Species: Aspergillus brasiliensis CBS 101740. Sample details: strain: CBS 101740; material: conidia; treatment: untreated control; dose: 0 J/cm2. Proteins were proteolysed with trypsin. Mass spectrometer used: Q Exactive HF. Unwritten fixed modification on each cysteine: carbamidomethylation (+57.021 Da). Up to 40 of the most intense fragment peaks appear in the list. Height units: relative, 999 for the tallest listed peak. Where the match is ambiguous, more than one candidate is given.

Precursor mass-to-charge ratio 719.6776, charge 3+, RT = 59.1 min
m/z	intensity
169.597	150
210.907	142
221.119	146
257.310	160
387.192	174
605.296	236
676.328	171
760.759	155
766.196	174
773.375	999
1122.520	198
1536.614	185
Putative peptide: YLVLQM[Oxidation]DENYVPAAEETR, probability 60%
Precursor neutral mass: 2156.011 Da
Assigned peaks:
387.19 → y7 2+
605.30 → y5
676.33 → y6
773.38 → y7
1122.52 → b9